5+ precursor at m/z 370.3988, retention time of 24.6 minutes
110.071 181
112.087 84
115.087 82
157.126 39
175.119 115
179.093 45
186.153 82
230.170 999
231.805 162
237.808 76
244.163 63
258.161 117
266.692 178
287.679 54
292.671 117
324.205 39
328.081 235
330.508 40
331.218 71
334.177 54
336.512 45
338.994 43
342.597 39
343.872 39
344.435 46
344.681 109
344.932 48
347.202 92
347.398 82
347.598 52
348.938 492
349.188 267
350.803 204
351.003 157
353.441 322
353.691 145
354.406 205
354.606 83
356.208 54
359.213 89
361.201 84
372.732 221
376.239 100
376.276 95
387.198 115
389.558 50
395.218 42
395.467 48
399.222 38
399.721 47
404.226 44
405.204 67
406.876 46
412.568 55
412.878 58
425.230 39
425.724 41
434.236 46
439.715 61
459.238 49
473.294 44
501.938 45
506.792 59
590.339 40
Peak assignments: 376.276 [y1+ +K(+229.16)], 266.692 [y2++ +R], 324.205 [y3++ +D], 372.732 [y4++ +P], 343.872 [y6+++ +ER], 389.558 [y7+++ +H], 359.213 [b1+ +(+229.16)-E], 258.161 [b2++ +R], 506.792 [y6-NH3++], 292.671 [b3-H3PO4++], 361.201 [b4-H3PO4++], 425.724 [b5-H3PO4++], 331.218 [a1+], 350.803 [prec-H3PO4^5], 110.071 [imm H], 112.087 [imm R-NH3], 230.170 [intact tag], 351.003 [prec-H3PO4^5 M+1]
Proposed peptides:
#1 (+229.16)-ERS(+79.97)HERPDRK(+229.16) (prob. 99%)
Modified residues: a TMT 6/10/11-plex tag on the N-terminus, phosphorylation on S3 and a TMT 6/10/11-plex tag on K10; Precursor error: +0.4 ppm; Explained intensity: 40%; Bond coverage: 8 of 9; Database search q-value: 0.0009; Source protein: PHD and RING finger domain-containing protein 1 (PHRF1, Q9P1Y6); Residues: 1140-1149; Taxon: Homo sapiens; Neutral mass: 1846.958 Da

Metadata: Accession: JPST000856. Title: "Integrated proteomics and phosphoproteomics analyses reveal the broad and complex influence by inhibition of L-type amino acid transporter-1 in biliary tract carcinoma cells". The analysed material came from Homo sapiens. Peptides were generated by digestion with trypsin. Instrument for these spectra: Q Exactive.